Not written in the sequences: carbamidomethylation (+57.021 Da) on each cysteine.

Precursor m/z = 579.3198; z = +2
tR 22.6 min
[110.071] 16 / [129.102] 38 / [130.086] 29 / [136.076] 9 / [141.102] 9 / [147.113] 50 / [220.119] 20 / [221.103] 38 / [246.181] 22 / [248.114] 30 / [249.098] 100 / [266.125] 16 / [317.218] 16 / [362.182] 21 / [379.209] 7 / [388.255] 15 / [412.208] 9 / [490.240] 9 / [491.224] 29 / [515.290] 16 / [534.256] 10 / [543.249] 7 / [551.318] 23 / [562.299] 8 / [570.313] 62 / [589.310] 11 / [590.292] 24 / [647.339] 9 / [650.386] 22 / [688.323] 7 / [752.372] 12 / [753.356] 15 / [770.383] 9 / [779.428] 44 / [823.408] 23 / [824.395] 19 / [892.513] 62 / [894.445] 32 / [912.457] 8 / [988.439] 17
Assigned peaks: 147.113 -> y1 | 246.181 -> y2 | 317.218 -> y3 | 388.255 -> y4 | 551.318 -> y5 | 650.386 -> y6 | 779.428 -> y7 | 892.513 -> y8 | 515.290 -> y9(2+) | 266.125 -> b2 | 379.209 -> b3 | 770.383 -> b6 | 912.457 -> b8 | 129.102 -> y1-H2O | 130.086 -> y1-NH3 | 248.114 -> b2-H2O | 249.098 -> b2-NH3 | 362.182 -> b3-NH3 | 490.240 -> b4-H2O | 491.224 -> b4-NH3 | 589.310 -> b5-H2O | 590.292 -> b5-NH3 | 752.372 -> b6-H2O | 753.356 -> b6-NH3 | 823.408 -> b7-H2O | 824.395 -> b7-NH3 | 412.208 -> b7-H2O(2+) | 894.445 -> b8-H2O | 570.313 -> parent-H2O(2+) | 110.071 -> H immonium | 136.076 -> Y immonium
Rank 1: QHLEVYAAVK, probability 99%
Chemical formula: C53H84N14O15
Monoisotopic mass: 1156.6241 Da
Share of listed intensity explained: 86%
Bond coverage: 9 of 9
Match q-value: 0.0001
Residues the ladder does not order: none

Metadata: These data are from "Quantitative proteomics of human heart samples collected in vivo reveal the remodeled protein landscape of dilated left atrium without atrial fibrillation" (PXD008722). The biological source of the sample is Homo sapiens. Experimental condition: material: right atrium biopsy; clinical group: mitral valve regurgitation; fraction: 7. Proteins were digested with trypsin. Precursors were fragmented using HCD; instrument: Q Exactive.